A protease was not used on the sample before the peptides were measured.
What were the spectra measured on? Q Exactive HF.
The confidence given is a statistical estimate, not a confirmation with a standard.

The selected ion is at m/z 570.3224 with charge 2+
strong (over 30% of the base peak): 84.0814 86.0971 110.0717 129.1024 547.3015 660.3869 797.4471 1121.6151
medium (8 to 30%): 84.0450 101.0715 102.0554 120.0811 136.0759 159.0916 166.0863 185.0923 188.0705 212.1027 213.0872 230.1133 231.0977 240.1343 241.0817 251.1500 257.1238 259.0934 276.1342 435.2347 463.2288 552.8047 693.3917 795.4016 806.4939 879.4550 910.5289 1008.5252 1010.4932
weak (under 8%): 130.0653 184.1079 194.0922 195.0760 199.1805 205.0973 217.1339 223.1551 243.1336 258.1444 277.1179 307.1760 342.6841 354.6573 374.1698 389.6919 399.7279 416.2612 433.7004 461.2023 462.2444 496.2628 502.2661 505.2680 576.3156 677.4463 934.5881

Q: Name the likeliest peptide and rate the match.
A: {"QTLHLMRQL": "99%"}

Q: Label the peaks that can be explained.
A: 416.2612 y3, 547.3015 y4, 660.3869 y5, 797.4471 y6, 910.5289 y7, 230.1133 b2, 243.1336 y2-NH3, 212.1027 b2-H2O, 213.0872 b2-NH3, 462.2444 b4-H2O, 463.2288 b4-NH3, 576.3156 b5-NH3, 496.2628 b8-NH3^2+, 101.0715 a1, 223.1551 LH-CO internal, 251.1500 LH internal, 84.0450 immonium Q-NH3, 86.0971 immonium L/I, 110.0717 immonium H

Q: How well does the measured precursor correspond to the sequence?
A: Using the theoretical m/z of 570.3213, one obtains an error of +1.9 ppm.

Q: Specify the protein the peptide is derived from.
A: Serine/threonine-protein kinase RIO3 (RIOK3, O14730), residues 388 to 396.